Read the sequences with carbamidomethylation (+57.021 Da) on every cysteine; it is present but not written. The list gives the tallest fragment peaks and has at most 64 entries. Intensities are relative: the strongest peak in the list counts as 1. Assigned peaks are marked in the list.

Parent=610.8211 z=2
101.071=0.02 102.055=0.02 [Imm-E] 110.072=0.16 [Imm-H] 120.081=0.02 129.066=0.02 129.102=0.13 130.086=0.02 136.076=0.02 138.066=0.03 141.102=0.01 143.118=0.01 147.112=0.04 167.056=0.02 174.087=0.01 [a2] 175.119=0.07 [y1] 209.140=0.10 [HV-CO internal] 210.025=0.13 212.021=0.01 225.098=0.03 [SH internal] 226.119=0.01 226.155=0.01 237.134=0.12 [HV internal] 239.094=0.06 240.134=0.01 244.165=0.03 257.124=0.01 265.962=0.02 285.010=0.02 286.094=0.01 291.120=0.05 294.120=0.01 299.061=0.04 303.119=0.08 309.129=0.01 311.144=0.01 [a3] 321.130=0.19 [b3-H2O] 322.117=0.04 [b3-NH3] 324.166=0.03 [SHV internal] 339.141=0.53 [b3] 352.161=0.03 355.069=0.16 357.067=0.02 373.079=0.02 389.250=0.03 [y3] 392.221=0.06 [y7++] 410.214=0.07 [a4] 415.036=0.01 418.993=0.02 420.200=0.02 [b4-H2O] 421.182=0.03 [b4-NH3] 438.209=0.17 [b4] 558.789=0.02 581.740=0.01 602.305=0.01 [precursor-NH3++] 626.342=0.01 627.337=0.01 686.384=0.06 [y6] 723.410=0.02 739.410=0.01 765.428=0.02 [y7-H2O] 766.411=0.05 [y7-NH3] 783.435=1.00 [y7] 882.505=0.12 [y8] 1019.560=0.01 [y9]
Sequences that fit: {"NSHVPPAETIR": "99%"}
Chemical formula: C52H85N17O17
Monoisotopic mass: 1219.6309 Da
Mass error: -2.7 ppm
Intensity explained: 71%
Bond coverage: 6 of 10
Residues whose order the peaks leave open: N1-S2, P6-E8, T9-I10

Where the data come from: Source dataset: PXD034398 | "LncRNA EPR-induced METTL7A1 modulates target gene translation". Organism of origin: Mus musculus. Digestion protease: trypsin. For these measurements the instrument was Q Exactive.